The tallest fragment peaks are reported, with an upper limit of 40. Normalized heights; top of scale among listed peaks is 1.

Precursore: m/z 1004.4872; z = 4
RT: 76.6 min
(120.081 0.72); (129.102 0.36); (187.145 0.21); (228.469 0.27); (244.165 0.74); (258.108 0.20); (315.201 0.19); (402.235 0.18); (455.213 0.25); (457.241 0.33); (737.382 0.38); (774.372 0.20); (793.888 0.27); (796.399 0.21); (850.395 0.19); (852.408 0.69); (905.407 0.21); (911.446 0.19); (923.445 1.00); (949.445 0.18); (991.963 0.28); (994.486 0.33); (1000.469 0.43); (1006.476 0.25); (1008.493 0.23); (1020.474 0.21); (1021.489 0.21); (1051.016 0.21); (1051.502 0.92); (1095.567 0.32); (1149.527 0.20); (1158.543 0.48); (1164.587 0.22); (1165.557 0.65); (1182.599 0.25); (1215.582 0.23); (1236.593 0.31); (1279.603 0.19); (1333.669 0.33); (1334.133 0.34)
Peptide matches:
  EKAQPLEDLASFQELSQTPGHTEELANGAADSFTSAPK | almost certain
Elemental formula: C173H268N46O64 | Intensity explained: 76% | Cleavages seen: 18 of 37 | Protein: Proliferation marker protein Ki-67 (MKI67, P46013) | Location: 2910-2947 | Species: Homo sapiens | Stretches of unproven order: E1-Q4, P5-D8, L9-A10, F12-Q13, S16-T18, P19-L25, S32-T34, P37-K38
Fragment matches:
(120.081 0.72) "immonium F"; (129.102 0.36) "y1-H2O"; (187.145 0.21) "n/a"; (228.469 0.27) "n/a"; (244.165 0.74) "y2"; (258.108 0.20) "QE internal"; (315.201 0.19) "y3"; (402.235 0.18) "y4"; (455.213 0.25) "PLED internal"; (457.241 0.33) "b4"; (737.382 0.38) "y7"; (774.372 0.20) "n/a"; (793.888 0.27) "b14²⁺"; (796.399 0.21) "n/a"; (850.395 0.19) "n/a"; (852.408 0.69) "y8"; (905.407 0.21) "n/a"; (911.446 0.19) "b8"; (923.445 1.00) "y9"; (949.445 0.18) "n/a"; (991.963 0.28) "y20-NH3²⁺"; (994.486 0.33) "y10"; (1000.469 0.43) "y20²⁺"; (1006.476 0.25) "n/a"; (1008.493 0.23) "b18²⁺"; (1020.474 0.21) "n/a"; (1021.489 0.21) "n/a"; (1051.016 0.21) "n/a"; (1051.502 0.92) "y11"; (1095.567 0.32) "b10"; (1149.527 0.20) "y23-H2O²⁺"; (1158.543 0.48) "y23²⁺"; (1164.587 0.22) "b11-H2O"; (1165.557 0.65) "y12"; (1182.599 0.25) "b11"; (1215.582 0.23) "n/a"; (1236.593 0.31) "y13"; (1279.603 0.19) "y25²⁺"; (1333.669 0.33) "n/a"; (1334.133 0.34) "n/a"

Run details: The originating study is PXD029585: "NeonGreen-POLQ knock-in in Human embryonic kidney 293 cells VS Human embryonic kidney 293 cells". Taxonomy: Homo sapiens. The peptides result from digestion with trypsin. Run on Orbitrap Exploris 480, fragmented with HCD.